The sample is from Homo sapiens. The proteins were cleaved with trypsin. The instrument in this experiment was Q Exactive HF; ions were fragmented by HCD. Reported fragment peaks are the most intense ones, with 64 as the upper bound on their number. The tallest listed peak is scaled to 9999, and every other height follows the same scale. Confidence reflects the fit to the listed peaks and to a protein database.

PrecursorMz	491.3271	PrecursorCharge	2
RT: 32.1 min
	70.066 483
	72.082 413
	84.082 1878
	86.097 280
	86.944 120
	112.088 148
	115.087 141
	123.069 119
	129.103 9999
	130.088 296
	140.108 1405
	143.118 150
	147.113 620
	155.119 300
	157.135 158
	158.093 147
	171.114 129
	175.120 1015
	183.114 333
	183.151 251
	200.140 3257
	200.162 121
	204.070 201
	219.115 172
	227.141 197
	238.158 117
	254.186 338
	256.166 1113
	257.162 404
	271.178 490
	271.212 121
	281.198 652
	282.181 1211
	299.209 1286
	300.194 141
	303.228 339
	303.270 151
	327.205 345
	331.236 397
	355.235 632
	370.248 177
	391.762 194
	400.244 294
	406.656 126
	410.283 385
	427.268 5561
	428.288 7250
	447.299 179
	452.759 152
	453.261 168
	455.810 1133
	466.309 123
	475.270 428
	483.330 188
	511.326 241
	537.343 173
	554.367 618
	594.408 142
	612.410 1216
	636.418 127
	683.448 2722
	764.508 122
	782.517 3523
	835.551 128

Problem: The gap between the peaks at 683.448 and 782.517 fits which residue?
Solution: The interval measures 99.069 and matches valine (V), residue mass 99.068.

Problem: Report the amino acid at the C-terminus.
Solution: Lysine, symbol K.

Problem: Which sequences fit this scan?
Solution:
#1 AKVAK[+56.0262]PK[+56.0262]K (0.90)

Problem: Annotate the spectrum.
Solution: y(1) = 147.113 | y(2) = 331.236 | y(3) = 428.288 | y(4) = 612.410 | y(5) = 683.448 | y(6) = 782.517 | y(6)²⁺ = 391.762 | y(7)²⁺ = 455.810 | b(2) = 200.140 | b(3) = 299.209 | b(4) = 370.248 | b(5) = 554.367 | b(7) = 835.551 | y(1)-H2O = 129.103 | y(1)-NH3 = 130.088 | y(7)-NH3²⁺ = 447.299 | b(2)-NH3 = 183.114 | b(3)-H2O = 281.198 | b(3)-NH3 = 282.181 | b(5)-NH3 = 537.343 | a(3) = 271.212 | internal VA-CO = 143.118 | internal VA = 171.114 | internal AK[+56.0262] = 256.166 | internal VAK[+56.0262] = 355.235 | internal KVAK[+56.0262] = 483.330 | Imm-P = 70.066 | Imm-V = 72.082 | Imm-K-NH3 = 84.082

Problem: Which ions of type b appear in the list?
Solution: b2, b3, b4, b5 and b7.

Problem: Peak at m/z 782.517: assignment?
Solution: That's y(6) at m/z 782.517, in other words the last 6 residues (VAKPKK), charge 1+.